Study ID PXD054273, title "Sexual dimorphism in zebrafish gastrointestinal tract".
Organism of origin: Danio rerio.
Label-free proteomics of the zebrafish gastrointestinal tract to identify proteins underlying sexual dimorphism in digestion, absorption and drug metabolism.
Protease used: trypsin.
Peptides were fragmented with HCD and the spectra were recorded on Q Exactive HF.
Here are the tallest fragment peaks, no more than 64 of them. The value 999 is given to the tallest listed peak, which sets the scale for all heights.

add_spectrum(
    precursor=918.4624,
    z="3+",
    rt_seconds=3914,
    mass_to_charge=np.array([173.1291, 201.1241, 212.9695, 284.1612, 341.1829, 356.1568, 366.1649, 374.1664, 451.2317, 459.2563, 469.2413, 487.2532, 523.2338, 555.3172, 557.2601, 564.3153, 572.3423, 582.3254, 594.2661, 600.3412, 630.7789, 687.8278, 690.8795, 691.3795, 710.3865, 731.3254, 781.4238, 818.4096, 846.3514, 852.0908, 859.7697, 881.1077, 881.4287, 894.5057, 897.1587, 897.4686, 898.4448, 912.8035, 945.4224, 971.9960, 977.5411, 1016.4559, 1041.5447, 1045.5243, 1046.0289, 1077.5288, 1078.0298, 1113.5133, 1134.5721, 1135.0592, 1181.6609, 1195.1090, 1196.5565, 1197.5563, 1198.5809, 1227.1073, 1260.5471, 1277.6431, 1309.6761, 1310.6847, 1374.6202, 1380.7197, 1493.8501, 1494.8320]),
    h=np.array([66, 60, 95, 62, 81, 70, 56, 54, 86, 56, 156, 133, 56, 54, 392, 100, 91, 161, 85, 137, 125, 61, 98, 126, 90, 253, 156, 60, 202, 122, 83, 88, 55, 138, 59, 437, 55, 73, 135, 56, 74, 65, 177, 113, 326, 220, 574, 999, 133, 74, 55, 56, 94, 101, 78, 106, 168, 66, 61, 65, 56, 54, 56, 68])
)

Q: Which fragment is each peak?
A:
y4 523.2338
y5 594.2661
y6 731.3254
y6²⁺ 366.1649
y7 846.3514
y8 945.4224
y9 1016.4559
y10 1113.5133
y10²⁺ 557.2601
y11 1260.5471
y11²⁺ 630.7789
y19²⁺ 1077.5288
b2 201.1241
b6 487.2532
b7 600.3412
b12 1181.6609
b14²⁺ 690.8795
b15 1493.8501
y11-CH4SO 1196.5565
y16-H2O²⁺ 898.4448
y19-CH4SO²⁺ 1045.5243
b3-H2O 284.1612
b4-H2O 341.1829
b6-H2O 469.2413
b7-H2O 582.3254
a2 173.1291
a6 459.2563
a7 572.3423
PDKLQQ internal 710.3865
b14²⁺ iso1 691.3795
y11-CH4SO iso1 1197.5563

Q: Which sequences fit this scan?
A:
#1 LSTGGALPDKLQQALM(+15.99)PAVDHATC(+57.02)SR 99%

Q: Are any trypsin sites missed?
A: The chain stayed uncut after K10, which makes 1.